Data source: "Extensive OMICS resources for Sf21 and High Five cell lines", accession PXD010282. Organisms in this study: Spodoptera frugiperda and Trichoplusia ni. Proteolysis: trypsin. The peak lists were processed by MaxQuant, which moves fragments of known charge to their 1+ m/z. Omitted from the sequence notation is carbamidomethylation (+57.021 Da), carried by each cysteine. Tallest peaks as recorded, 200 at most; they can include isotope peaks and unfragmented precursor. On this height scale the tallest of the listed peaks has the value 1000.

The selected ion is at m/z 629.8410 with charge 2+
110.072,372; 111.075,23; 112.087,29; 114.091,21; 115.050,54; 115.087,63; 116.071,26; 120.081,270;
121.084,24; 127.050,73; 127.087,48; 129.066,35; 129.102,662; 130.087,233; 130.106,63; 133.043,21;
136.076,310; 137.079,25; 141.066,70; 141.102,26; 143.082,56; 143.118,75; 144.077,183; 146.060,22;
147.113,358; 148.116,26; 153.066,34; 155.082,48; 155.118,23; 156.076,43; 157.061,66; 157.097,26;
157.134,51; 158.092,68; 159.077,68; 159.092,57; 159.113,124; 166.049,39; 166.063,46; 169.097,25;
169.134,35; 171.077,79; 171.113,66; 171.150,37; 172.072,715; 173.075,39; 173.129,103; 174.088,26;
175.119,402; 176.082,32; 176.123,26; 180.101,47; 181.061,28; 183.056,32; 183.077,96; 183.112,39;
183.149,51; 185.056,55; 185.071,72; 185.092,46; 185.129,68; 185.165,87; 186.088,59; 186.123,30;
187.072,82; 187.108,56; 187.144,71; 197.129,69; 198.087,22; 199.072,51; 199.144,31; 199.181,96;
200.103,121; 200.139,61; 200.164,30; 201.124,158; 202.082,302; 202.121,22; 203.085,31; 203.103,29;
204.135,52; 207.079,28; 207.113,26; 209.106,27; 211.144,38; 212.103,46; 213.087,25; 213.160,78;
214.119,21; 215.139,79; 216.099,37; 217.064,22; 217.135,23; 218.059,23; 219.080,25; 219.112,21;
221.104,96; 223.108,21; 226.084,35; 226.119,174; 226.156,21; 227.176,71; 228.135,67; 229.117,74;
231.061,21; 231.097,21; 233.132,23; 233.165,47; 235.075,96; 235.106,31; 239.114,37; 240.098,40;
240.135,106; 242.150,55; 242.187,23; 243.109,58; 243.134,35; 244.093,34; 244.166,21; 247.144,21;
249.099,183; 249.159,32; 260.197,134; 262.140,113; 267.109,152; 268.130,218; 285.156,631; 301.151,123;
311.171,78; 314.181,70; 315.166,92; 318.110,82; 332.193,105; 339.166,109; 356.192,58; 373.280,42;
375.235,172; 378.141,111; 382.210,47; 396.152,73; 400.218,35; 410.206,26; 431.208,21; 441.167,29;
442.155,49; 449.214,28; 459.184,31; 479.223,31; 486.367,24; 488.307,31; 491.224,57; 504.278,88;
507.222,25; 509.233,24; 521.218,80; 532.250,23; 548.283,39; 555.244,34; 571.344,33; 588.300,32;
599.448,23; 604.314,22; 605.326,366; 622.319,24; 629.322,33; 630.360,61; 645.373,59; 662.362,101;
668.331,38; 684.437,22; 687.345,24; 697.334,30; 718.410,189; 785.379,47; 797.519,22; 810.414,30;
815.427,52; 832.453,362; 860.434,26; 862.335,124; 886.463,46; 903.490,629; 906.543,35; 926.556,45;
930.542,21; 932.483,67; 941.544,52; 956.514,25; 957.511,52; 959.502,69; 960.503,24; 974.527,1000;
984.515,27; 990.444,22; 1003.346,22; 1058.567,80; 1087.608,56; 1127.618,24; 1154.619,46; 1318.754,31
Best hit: NGLAANITESLR (prob. 99%)
PTMs: none | Chemical formula: C52H91N17O19 | Theoretical neutral mass: 1257.6677 Da | Mass error: -0.2 ppm | Intensity explained: 34%
Interpreted peaks:
mz,ion
112.087,R-17 immonium
144.077,a2
158.092,y1-17
172.072,b2
173.075,b2+i
175.119,y1
176.123,y1+i
242.150,internal GLA
268.130,b3-17
285.156,b3
339.166,b4-17
356.192,b4
375.235,y3
400.218,internal ANIT
410.206,b5-17
504.278,y4
588.300,y5-17
605.326,y5
718.410,y6
815.427,y7-17
832.453,y7
886.463,y8-17
903.490,y8
956.514,y9-18
974.527,y9
1087.608,y10